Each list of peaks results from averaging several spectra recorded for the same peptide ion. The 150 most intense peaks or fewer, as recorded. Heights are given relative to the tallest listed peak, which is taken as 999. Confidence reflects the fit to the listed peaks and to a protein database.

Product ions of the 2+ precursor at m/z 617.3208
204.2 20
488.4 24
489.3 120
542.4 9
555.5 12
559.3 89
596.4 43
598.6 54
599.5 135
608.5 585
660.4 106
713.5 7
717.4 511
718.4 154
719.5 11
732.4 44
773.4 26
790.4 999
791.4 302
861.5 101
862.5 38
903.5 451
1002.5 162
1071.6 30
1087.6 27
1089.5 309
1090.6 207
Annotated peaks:
y5	559.3
y6 +T	660.4
y7 +G	717.4
y8 +W	903.5
y9 +V	1002.5
b6	790.4
b7 +A	861.5
y5-17	542.4
b6-17	773.4
a1	204.2
a3	489.3
precursor-18(2+)	608.5
y7 13C	718.4
b6 13C	791.4
b7 13C	862.5
Possible sequences: {"(itraq4)-SVWGTDAPTR": "high, 99%"}
Chemical formula: C51[13C]3H84N15[15N]O17; Theoretical neutral mass: 1232.6271 Da; Share of listed intensity explained: 80%; Cleavages seen: 7 of 9; Protein: Protein HIGH CHLOROPHYLL FLUORESCENCE PHENOTYPE 244, chloroplastic (HCF244, O65502); Organism: Arabidopsis thaliana

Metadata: The analysed material came from Arabidopsis thaliana. Fragmentation mode: CID. The fragment scans are low resolution (about ±0.5 m/z).